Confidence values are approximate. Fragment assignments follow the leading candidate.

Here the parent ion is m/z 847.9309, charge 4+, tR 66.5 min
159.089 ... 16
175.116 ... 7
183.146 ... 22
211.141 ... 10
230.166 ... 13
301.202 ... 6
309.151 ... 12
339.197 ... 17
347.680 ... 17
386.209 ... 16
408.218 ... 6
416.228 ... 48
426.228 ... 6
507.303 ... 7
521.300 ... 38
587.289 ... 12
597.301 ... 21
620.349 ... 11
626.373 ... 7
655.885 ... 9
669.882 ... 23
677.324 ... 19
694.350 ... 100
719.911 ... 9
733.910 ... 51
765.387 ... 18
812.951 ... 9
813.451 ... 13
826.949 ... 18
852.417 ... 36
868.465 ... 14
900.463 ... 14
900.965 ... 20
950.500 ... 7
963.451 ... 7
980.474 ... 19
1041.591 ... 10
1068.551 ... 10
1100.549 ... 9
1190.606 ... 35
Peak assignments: 175.116 y1 +R, 386.209 y3 +PN, 597.301 y5 +PN, 694.350 y6 +P, 347.680 y6^2+, 765.387 y7 +A, 852.417 y8 +S, 980.474 y9 +Q, 1190.606 y11 +PL, 301.202 b1 +(tmt)-A, 416.228 b2 +N(deam), 587.289 b4 +GN, 1041.591 b6 +PK(tmt), 521.300 b6^2+, 620.349 b8^2+ +PT, 669.882 b9^2+ +V, 733.910 b10^2+ +Q, 826.949 b11^2+ +W, 900.463 b12^2+ +M(ox), 677.324 y6-NH3, 963.451 y9-NH3, 183.146 int PL-CO, 211.141 int PL, 309.151 int PPN, 339.197 int PLQ, 426.228 int PTVQ, 626.373 int GNPK(tmt), 159.089 Imm-W, 230.166 intact tag, 900.965 b12^2+ iso1
Leading candidate: (tmt)-AN(deam)GNPK(tmt)PTVQWM(ox)VNGEPLQSAPPNPNR
Est. probability: 0.95
Formula: C142[13C]8H236N40[15N]2O45S
Theoretical neutral mass: 3387.7400 Da
Intensity explained: 87%
Bonds covered: 17 of 26
Precursor neutral mass: 3387.694 Da
Order not fixed by the main ion series: G3-N4, P5-K6, P7-T8, V13-E16, P17-L18, P23-N24, P25-N26

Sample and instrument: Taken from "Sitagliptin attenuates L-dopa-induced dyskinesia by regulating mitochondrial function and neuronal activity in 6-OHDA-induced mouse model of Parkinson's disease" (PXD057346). Taxon: Mus musculus. Proteins were digested with trypsin. MS/MS on Orbitrap Exploris 240, fragmentation by HCD.